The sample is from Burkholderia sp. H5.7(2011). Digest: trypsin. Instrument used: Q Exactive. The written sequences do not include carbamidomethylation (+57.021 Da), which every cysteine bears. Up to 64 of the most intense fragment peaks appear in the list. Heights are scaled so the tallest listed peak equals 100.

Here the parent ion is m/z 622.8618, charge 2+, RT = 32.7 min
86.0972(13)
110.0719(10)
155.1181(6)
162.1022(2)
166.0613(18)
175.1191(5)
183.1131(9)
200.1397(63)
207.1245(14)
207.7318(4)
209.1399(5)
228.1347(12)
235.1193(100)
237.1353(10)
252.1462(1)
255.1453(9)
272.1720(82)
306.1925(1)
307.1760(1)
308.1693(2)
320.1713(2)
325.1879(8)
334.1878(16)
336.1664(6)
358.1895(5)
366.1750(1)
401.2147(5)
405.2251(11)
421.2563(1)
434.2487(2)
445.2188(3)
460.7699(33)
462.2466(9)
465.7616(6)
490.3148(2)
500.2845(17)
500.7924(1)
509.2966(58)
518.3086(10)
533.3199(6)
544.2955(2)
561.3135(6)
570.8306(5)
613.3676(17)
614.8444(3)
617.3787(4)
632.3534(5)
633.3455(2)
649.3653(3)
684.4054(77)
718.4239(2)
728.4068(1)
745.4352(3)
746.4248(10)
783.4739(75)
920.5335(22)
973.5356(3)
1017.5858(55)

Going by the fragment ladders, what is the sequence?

In neutral form, the 2+ precursor at m/z 622.8618 has a mass of 1243.709 Da.

y series from the C-terminal end, starting value H2O + H+ (19.018):
y1 175.1191: +156.1013 = R
y2 272.1720: +97.0529 = P
y3 401.2147: +129.0427 = E
y4 500.2845: +99.0698 = V
y5 613.3676: +113.0831 = L/I
y6 684.4054: +71.0378 = A
y7 783.4739: +99.0685 = V
y8 920.5335: +137.0596 = H
y9 1017.5858: +97.0523 = P
From the end of the y ladder to the whole peptide (MH+): 227.13 = perhaps A + R, or L/I + N, or Q + V (order unknown)

From the N-terminus, the b series, with one proton (1.007) as its origin:
b2 228.1347: +227.1274 = perhaps A + R, or L/I + N, or Q + V (order unknown)
b3 325.1879: +97.0532 = P
b4 462.2466: +137.0587 = H
b5 561.3135: +99.0669 = V
b6 632.3534: +71.0399 = A
b7 745.4352: +113.0818 = L/I

The steps fix {227.1274}PHVALVEPR, where a mass stands for residues that they leave open. Read L as L or I.

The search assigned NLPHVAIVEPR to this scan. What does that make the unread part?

NL weighs 227.127, for the gap of 227.1274.
Peptide mass: 1243.704 Da (calculated).

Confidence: 99%
Fragment assignments: PH internal = 235.12, y2 = 272.17, y6 = 684.41, y7 = 783.47, a2 = 200.14, y9++ = 509.30, y9 = 1017.59, y8++ = 460.77, y8 = 920.53, y4 = 500.28, y5 = 613.37, PHV internal = 334.19, PH-CO internal = 207.12, L/I immonium = 86.10, b2 = 228.13, PHVA internal = 405.23, H immonium = 110.07, HV internal = 237.14, PHVAI internal = 518.31, y2-NH3 = 255.15, b4 = 462.25, b3 = 325.19, a5 = 533.32, b5 = 561.31, y1 = 175.12, y3 = 401.21, b6 = 632.35, HV-CO internal = 209.14, PHVAIV internal = 617.38, b4-NH3 = 445.22, b7 = 745.44, b6-NH3++ = 308.17, a4 = 434.25, b3-H2O = 307.18, HVAI internal = 421.26, b7-NH3 = 728.41